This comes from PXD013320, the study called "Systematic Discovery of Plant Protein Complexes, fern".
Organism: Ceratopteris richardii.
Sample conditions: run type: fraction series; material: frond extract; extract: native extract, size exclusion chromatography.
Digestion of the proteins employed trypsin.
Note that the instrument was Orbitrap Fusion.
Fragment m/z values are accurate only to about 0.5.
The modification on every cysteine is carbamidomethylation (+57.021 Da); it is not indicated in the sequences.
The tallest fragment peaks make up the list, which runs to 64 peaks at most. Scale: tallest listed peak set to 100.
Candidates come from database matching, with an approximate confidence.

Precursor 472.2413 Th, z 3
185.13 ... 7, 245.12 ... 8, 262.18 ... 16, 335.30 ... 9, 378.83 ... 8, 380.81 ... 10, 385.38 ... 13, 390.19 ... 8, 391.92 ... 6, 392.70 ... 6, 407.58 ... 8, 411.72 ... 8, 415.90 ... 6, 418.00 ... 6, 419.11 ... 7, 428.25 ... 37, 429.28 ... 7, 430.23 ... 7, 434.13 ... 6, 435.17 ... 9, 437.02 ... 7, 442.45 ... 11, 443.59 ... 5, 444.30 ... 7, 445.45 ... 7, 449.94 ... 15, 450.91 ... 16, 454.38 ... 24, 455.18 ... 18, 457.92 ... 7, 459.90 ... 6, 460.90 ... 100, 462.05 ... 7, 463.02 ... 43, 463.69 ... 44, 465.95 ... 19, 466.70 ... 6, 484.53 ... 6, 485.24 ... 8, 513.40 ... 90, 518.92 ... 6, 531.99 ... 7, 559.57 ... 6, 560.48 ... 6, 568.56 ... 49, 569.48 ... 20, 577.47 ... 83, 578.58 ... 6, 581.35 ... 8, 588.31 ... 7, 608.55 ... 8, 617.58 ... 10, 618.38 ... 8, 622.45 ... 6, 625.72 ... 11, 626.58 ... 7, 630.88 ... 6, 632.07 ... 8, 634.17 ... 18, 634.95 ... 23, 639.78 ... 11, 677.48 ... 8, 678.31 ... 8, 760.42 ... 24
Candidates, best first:
  FNQGLADHIASNK (prob. 99%)
Modified residues: none
Formula: C61H95N19O20
Precursor error: +1.4 ppm
Backbone bonds with an ion: 6 of 12
Source protein: glucan endo-1,3-beta-D-glucosidase (KP509_10G051800, A0A8T2U117)
Protein's organism: Ceratopteris richardii
Precursor neutral mass: 1413.702 Da
Assignments: 335.30 y6++; 392.70 y7++; 428.25 y8++; 513.40 y10++; 577.47 y11++; 385.38 y11+++; 262.18 b2; 390.19 b3; 442.45 b8++; 245.12 b2-NH3